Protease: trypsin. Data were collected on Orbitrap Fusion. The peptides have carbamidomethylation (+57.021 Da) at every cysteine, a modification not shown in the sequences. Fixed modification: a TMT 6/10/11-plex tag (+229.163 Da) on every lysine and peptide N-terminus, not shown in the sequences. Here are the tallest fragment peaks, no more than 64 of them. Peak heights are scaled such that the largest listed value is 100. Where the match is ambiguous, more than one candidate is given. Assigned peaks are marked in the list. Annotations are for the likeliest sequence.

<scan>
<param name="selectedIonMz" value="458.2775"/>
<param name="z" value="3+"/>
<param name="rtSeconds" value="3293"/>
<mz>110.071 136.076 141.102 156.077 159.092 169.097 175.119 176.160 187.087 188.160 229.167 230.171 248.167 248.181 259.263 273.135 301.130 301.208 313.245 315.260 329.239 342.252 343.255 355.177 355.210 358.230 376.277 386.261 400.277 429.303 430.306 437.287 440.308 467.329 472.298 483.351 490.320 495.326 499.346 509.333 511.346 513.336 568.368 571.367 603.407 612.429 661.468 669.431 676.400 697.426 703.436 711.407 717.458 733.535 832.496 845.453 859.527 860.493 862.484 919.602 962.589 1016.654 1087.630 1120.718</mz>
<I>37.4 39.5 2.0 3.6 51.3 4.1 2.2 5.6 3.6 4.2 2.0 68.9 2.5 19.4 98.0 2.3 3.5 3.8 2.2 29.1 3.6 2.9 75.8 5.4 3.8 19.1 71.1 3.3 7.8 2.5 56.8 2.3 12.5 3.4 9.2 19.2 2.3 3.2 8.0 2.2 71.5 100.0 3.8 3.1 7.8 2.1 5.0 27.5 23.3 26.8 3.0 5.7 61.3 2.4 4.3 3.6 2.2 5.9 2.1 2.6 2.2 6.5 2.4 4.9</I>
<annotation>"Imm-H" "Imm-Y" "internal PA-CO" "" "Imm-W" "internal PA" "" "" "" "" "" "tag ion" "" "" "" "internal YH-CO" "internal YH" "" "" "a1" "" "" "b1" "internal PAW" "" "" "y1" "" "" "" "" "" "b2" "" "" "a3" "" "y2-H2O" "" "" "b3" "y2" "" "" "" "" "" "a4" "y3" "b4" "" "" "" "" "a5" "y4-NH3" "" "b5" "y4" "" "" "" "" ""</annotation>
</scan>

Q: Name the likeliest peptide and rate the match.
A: IPAWYHK (99%)

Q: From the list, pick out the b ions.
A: b1, b2, b3, b4 and b5.

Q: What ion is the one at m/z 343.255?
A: The ion at m/z 343.255 is b1, corresponding to the first residue (I), charge 1+.

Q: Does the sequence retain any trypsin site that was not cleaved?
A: No missed cleavages.